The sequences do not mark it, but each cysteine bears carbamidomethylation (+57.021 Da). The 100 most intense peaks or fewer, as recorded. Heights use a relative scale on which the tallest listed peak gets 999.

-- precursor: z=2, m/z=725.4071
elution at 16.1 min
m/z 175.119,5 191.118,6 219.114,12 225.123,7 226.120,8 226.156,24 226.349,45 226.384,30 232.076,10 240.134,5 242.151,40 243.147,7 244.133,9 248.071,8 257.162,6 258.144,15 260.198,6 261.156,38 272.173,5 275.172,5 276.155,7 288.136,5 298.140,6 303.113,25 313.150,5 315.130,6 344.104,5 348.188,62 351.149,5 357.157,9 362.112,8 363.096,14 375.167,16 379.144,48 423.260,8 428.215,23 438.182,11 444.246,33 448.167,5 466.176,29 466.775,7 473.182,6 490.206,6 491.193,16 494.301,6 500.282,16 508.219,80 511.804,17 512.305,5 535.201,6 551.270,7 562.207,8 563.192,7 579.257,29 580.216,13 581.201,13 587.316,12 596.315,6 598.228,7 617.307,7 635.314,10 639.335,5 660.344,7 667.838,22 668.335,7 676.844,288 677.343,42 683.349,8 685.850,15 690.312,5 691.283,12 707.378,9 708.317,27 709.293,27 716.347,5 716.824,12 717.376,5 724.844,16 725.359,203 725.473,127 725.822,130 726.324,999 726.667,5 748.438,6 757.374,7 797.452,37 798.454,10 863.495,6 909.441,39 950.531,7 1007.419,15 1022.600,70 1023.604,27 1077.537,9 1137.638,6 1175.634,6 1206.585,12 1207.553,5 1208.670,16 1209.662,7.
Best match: LQADPKPISPQQK
Confidence in the match: 99%
Mods: none
Theoretical neutral mass: 1448.7987 Da
Protein: Protein cordon-bleu (COBL, O75128)
Protein's organism: Homo sapiens
Precursor neutral mass: 1448.800 Da
Stretches of unproven order: L1-Q2, P5-K6, P7-I8, P10-Q11, Q12-K13
Peak assignments:
1022.600  y9
242.151  b2
797.452  y7
1023.604  y9 M+1
428.215  b4
511.804  y9++
500.282  y4
1208.670  y11
258.144  y2-NH3
587.316  y5
798.454  y7 M+1
950.531  b9
225.123  b2-NH3
660.344  y12-NH3++
1175.634  b11
1137.638  y10
863.495  b8
257.162  y2-H2O
275.172  y2
512.305  y9++ M+1

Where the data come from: Organism of origin: Homo sapiens. Recorded for this sample: strain: MCF7; material: cells; extract: pan-14-3-3 immunoprecipitation. Digestion protease: trypsin. For these measurements the instrument was Orbitrap Exploris 480 and fragmentation was done by HCD.